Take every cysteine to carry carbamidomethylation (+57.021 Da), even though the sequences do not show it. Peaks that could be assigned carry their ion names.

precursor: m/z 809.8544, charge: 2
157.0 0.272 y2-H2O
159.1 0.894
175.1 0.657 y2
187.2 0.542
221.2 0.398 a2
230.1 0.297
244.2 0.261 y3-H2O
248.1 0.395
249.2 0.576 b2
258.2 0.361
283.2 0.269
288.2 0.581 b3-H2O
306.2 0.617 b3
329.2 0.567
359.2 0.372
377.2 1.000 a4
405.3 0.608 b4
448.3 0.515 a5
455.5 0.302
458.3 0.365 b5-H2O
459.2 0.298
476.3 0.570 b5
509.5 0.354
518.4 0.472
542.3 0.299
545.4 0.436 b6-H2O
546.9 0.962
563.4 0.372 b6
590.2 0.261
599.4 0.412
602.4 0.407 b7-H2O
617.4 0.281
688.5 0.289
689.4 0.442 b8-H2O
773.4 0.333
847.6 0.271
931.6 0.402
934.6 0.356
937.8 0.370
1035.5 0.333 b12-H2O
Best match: FTGVASGSTGSTGSCSVG
Conf.: 90%
Calculated mass: 1617.6941 Da
Backbone bonds with an ion: 6 of 17
Source protein: Serine/threonine-protein kinase tousled-like 1 (TLK1, Q9UKI8)
Residues: 67-84
Taxon: Homo sapiens
Termini: one end was not made by the enzyme
Order taken from the database: F1-T2, G7-S16, V17-G18

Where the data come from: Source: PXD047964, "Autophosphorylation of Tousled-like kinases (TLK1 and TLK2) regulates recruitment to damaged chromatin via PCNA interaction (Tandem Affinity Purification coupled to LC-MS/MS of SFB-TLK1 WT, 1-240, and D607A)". Taxonomy: Homo sapiens. Sample details: strain: HEK293T; material: cells; treatment: tandem affinity purification with SFB-TLK1 bait; extract: streptavidin and S-protein affinity purified complexes. Digestion enzyme: trypsin. Spectra were acquired on Orbitrap Fusion Lumos. Fragment tolerance: 0.5 m/z.